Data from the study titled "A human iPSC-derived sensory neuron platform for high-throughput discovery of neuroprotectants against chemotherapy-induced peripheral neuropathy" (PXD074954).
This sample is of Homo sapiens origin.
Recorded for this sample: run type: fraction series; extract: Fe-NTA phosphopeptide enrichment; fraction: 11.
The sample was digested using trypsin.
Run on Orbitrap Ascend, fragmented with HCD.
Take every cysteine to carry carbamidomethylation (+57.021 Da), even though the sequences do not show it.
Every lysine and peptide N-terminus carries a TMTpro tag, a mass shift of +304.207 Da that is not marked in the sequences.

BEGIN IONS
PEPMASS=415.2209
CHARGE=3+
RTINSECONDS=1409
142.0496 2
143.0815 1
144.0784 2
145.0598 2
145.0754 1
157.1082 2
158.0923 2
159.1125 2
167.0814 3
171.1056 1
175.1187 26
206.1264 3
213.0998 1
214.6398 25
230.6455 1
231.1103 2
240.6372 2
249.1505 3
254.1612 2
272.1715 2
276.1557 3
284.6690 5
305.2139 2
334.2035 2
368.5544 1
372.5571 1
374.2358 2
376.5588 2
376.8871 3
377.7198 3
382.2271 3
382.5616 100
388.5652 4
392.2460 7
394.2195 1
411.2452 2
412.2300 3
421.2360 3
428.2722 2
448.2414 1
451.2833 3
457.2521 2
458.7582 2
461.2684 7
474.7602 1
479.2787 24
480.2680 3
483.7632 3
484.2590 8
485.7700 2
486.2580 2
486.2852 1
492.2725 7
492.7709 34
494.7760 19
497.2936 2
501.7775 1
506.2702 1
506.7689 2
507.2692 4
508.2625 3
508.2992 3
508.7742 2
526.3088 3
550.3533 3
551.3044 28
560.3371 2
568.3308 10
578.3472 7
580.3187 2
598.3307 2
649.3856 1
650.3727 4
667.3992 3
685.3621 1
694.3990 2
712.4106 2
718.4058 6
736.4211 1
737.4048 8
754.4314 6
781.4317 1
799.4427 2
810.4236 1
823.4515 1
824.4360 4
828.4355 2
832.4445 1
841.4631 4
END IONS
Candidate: SSVAS[+79.9663]PRR (0.98)
Monoisotopic mass: 1242.6406 Da
Matched intensity: 54%
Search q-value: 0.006
Source protein: Microtubule-associated protein 2 (MAP2, P11137)
Position in protein: 1786-1793
Species: Homo sapiens
Peak labels: y1+ at 175.1187 | y3+ at 428.2722 | y3++ at 214.6398 | b1+ at 392.2460 | b2+ at 479.2787 | b3+ at 578.3472 | b4+ at 649.3856 | y1-H2O+ at 157.1082 | y1-NH3+ at 158.0923 | y3-NH3+ at 411.2452 | y3-NH3++ at 206.1264 | y4-H3PO4+ at 497.2936 | y4-H3PO4++ at 249.1505 | y5-H3PO4+ at 568.3308 | y5-H3PO4++ at 284.6690 | y6-H3PO4+ at 667.3992 | y6-H3PO4++ at 334.2035 | y7-H3PO4+ at 754.4314 | y7-H3PO4++ at 377.7198 | b2-H2O+ at 461.2684 | b3-H2O+ at 560.3371 | b5-H3PO4+ at 718.4058 | b7-H3PO4++ at 486.2852 | a2+ at 451.2833 | a3+ at 550.3533 | prec-H3PO4+++ at 382.5616 | internal-PR at 254.1612 | intact tag at 305.2139